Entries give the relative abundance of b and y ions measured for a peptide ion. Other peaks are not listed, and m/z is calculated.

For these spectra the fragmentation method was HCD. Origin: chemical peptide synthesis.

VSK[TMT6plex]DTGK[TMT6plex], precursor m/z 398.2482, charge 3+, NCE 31
* 187.108 (10) b2
* 267.676 (4) y3^2+
* 330.200 (4) b4^2+
* 376.276 (19) y1
* 380.724 (1) b5^2+
* 433.297 (91) y2
* 503.818 (47) y5^2+
* 534.345 (28) y3
* 544.366 (4) b3
* 547.335 (100) y6^2+
* 649.372 (17) y4
* 659.393 (6) b4

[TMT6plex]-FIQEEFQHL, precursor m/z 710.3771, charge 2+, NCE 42
* 269.161 (89) y2
* 377.239 (92) b1
* 397.219 (1) y3
* 490.323 (78) b2
* 544.288 (1) y4
* 618.381 (68) b3
* 747.424 (82) b4
* 876.466 (100) b5
* 1023.535 (21) b6
* 1151.593 (7) b7

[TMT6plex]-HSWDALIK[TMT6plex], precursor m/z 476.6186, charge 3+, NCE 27
* 245.184 (7) y2^2+
* 301.726 (3) y3^2+
* 320.674 (10) b3^2+
* 367.229 (7) b1
* 376.276 (97) y1
* 378.187 (90) b4^2+
* 413.706 (86) b5^2+
* 454.261 (9) b2
* 470.248 (11) b6^2+
* 489.360 (100) y2
* 602.444 (19) y3
* 640.340 (2) b3
* 673.481 (8) y4
* 755.367 (11) b4
* 788.508 (5) y5
* 826.405 (23) b5
* 939.489 (8) b6

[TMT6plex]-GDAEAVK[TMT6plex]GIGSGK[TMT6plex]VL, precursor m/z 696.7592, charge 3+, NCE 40
* 231.170 (14) y2
* 287.192 (12) b1
* 402.219 (100) b2
* 473.256 (23) b3
* 565.335 (36) b7^2+
* 588.428 (8) y3
* 593.845 (45) b8^2+
* 602.298 (72) b4
* 645.450 (15) y4
* 650.387 (19) b9^2+
* 658.937 (23) y9^2+
* 673.335 (74) b5
* 678.898 (14) b10^2+
* 708.471 (6) y10^2+
* 732.482 (21) y5
* 743.990 (16) y11^2+
* 750.925 (13) b12^2+
* 772.404 (38) b6
* 789.503 (52) y6
* 844.030 (9) y13^2+
* 901.543 (15) y14^2+
* 902.587 (10) y7
* 959.609 (47) y8

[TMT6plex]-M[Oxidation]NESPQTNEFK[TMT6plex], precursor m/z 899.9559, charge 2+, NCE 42
* 376.276 (100) y1
* 377.206 (11) b1
* 491.249 (5) b2
* 498.272 (1) y6^2+
* 523.344 (72) y2
* 546.798 (2) y7^2+
* 620.291 (9) b3
* 652.387 (26) y3
* 707.323 (6) b4
* 766.430 (29) y4
* 867.477 (24) y5
* 995.536 (6) y6
* 1092.589 (36) y7
* 1179.621 (10) y8
* 1308.663 (3) y9
* 1422.706 (3) y10

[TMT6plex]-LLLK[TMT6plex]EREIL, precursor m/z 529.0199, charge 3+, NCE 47
* 132.102 (20) y1
* 245.186 (5) y2
* 343.254 (96) b1
* 456.338 (100) b2
* 463.844 (78) b4^2+
* 508.819 (13) y6^2+
* 528.365 (43) b5^2+
* 530.330 (30) y4
* 565.361 (15) y7^2+
* 569.422 (34) b3
* 621.903 (16) y8^2+
* 1016.630 (4) y6
* 1129.714 (6) y7
* 1242.798 (4) y8

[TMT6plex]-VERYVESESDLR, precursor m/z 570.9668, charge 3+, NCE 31
* 175.119 (5) y1
* 288.203 (61) y2
* 307.695 (2) b3^2+
* 490.262 (1) y4
* 503.282 (3) b6^2+
* 611.319 (4) b8^2+
* 654.835 (2) b9^2+
* 706.337 (3) y6
* 712.349 (100) b10^2+
* 768.891 (3) b11^2+
* 835.379 (2) y7

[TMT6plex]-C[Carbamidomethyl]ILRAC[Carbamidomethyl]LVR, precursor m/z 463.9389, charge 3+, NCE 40
* 175.119 (100) y1
* 274.155 (1) y4^2+
* 274.187 (15) y2
* 386.739 (19) b4^2+
* 387.271 (14) y3
* 390.201 (91) b1
* 422.257 (8) b5^2+
* 444.266 (8) y7^2+
* 500.808 (12) y8^2+
* 502.273 (51) b6^2+
* 503.285 (64) b2
* 547.302 (27) y4
* 558.815 (11) b7^2+
* 608.349 (8) b8^2+
* 616.369 (25) b3
* 618.339 (71) y5
* 843.507 (2) b5
* 1003.538 (3) b6

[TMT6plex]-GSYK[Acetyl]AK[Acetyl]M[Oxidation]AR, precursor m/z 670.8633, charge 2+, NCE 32
* 175.119 (100) y1
* 246.156 (31) y2
* 287.192 (44) b1
* 354.200 (10) b4^2+
* 374.224 (34) b2
* 474.771 (43) b6^2+
* 537.287 (32) b3
* 548.289 (21) b7^2+
* 634.334 (24) y5
* 707.393 (61) b4
* 778.430 (64) b5
* 804.440 (7) y6
* 948.535 (57) b6
* 967.503 (8) y7
* 1054.535 (11) y8
* 1095.571 (11) b7
* 1166.608 (15) b8

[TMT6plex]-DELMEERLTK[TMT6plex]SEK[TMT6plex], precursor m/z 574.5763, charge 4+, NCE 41
* 345.197 (69) b1
* 376.276 (100) y1
* 440.619 (21) y7^3+
* 474.240 (96) b2
* 475.308 (17) y4^2+
* 483.633 (88) y8^3+
* 505.318 (17) y2
* 525.832 (60) y5^2+
* 526.647 (6) y9^3+
* 566.779 (13) b7^2+
* 582.374 (50) y6^2+
* 587.324 (98) b3
* 592.350 (40) y3
* 608.022 (15) y11^3+
* 651.036 (21) y12^3+
* 718.364 (58) b4
* 724.945 (8) y8^2+
* 847.407 (50) b5
* 854.987 (8) y10^2+
* 976.449 (8) b6

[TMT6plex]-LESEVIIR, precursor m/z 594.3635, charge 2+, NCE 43
* 175.119 (100) y1
* 288.203 (12) y2
* 343.254 (20) b1
* 401.287 (7) y3
* 472.297 (19) b2
* 500.355 (21) y4
* 559.329 (14) b3
* 629.398 (2) y5
* 688.371 (80) b4
* 716.430 (16) y6
* 787.440 (45) b5
* 845.473 (9) y7
* 900.524 (11) b6